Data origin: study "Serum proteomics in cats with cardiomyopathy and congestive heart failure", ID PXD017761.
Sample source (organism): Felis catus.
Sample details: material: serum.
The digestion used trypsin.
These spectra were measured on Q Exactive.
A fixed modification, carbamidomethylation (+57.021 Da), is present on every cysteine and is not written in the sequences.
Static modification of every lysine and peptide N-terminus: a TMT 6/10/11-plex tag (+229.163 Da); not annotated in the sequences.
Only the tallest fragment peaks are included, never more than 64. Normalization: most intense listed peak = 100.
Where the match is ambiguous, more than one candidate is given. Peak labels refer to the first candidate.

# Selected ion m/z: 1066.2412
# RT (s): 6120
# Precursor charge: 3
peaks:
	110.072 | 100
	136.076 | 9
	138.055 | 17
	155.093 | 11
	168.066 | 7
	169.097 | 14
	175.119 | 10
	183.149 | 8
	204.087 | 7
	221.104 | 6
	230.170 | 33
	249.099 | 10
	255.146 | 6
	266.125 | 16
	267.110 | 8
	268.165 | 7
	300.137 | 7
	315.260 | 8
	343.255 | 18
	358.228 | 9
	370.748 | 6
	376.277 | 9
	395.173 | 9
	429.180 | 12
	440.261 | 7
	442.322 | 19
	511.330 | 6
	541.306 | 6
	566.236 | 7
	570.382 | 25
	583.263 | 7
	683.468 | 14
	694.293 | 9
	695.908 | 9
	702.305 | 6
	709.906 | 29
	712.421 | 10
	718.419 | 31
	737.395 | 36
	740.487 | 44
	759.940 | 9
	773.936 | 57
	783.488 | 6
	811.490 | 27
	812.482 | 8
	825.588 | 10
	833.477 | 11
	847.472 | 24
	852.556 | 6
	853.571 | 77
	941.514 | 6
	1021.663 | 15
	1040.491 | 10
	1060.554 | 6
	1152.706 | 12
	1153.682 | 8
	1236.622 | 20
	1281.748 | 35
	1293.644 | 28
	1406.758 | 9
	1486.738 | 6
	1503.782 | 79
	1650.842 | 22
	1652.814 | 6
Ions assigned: {"175.12": "y1 +R", "737.40": "y6", "1236.62": "y11", "1293.64": "y12 +G", "1503.78": "y14 +PL", "1650.84": "y15 +F", "343.26": "b1 +L", "442.32": "b2 +V", "570.38": "b3 +Q", "683.47": "b4 +L", "740.49": "b5 +G", "853.57": "b6 +L", "1021.66": "b8 +PA", "1152.71": "b9 +M", "1281.75": "b10 +E", "709.91": "b11 2+ +H", "773.94": "b12 2+ +Q", "847.47": "b13 2+ +F", "315.26": "a1", "169.10": "int PA", "249.10": "int EH-H2O", "266.13": "int HQ", "267.11": "int EH", "268.17": "int GLP", "300.14": "int PAM", "429.18": "int PAME", "566.24": "int PAMEH", "110.07": "immonium H", "136.08": "immonium Y", "230.17": "intact tag"}
Peptide call: LVQLGLPAMEHQFPLGPVTSDTQGLYR (moderate)
Observed mass: 3195.702 Da